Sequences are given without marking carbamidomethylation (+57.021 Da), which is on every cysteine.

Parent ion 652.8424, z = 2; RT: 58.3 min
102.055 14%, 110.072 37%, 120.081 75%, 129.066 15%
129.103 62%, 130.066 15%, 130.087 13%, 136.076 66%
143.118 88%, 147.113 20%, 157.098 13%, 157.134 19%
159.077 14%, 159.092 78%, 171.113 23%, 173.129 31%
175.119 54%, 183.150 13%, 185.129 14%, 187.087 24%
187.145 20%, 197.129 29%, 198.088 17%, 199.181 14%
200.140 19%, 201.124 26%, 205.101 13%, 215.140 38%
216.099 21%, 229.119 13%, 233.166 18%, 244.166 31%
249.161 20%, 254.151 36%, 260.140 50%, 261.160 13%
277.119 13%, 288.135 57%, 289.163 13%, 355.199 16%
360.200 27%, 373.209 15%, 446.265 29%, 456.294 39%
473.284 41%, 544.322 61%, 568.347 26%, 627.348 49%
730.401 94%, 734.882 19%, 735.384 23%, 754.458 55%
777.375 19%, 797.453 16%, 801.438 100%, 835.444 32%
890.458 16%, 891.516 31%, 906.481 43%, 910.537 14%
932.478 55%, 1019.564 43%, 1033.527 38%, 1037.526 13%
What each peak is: 175.119: y1 +R, 289.163: y2 +N, 360.200: y3 +A, 473.284: y4 +I, 544.322: y5 +A, 730.401: y6 +W, 801.438: y7 +A, 932.478: y8 +M, 1033.527: y9 +T, 159.077: b2 +GT, 373.209: b4 +LT, 254.151: b3-H2O, 355.199: b4-H2O, 244.166: a3, 159.092: W immonium
Candidate: GTLTMAWAIANR
P(correct): 99%
Elemental formula: C57H93N17O16S
Calculated monoisotopic mass: 1303.6707 Da
Bond coverage: 10 of 11
Neutral mass: 1303.670 Da
Residues whose order the peaks leave open: G1-T2

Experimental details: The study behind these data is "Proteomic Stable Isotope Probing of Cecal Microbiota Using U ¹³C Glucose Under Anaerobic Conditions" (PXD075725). Conditions of this sample: organism: mouse cecal microbiota; treatment: 100% U-13C glucose labelling; medium: deoxygenated M9 medium with 0.3 g/L sodium thioglycolate; setting: anaerobic incubation. The digestion used trypsin. The measurements used Orbitrap Fusion Lumos as the mass spectrometer and HCD for fragmentation.